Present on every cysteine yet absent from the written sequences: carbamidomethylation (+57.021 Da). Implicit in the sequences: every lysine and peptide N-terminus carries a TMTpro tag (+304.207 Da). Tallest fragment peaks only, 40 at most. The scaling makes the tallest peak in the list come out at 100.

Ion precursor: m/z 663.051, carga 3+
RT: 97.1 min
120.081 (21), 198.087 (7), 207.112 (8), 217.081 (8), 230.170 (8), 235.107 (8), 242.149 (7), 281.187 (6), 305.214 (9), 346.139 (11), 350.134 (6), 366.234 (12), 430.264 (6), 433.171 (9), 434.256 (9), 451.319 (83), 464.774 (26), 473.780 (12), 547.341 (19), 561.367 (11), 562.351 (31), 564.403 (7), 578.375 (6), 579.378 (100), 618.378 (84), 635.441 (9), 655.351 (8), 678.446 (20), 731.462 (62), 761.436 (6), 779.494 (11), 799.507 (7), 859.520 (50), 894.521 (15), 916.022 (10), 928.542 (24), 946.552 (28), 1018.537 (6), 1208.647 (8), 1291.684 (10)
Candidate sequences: {"ELALQSFDTVQK": 0.99}
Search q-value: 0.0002
Measured neutral mass: 1986.131 Da
Order not fixed by the main ion series: none
Ion assignments: 579.378 -> y2, 618.378 -> b3, 451.319 -> y1, 731.462 -> b4, 859.520 -> b5, 562.351 -> y2-NH3, 946.552 -> b6, 928.542 -> b6-H2O, 120.081 -> immonium F, 678.446 -> y3, 547.341 -> b2, 894.521 -> y5, 779.494 -> y4, 561.367 -> y2-H2O, 1291.684 -> b9-H2O, 434.256 -> b1, 305.214 -> tag ion, 217.081 -> internal DT, 1208.647 -> b8, 235.107 -> internal SF, 207.112 -> internal SF-CO, 242.149 -> internal LQ, 350.134 -> internal SFD

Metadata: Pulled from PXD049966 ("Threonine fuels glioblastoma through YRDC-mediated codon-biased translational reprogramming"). The sample material stems from Homo sapiens. Sample details: strain: GSC456; material: glioblastoma stem cells; health: glioblastoma; fraction: 04. Enzymatic digestion was performed using trypsin. Data were collected with HCD fragmentation on Orbitrap Fusion Lumos.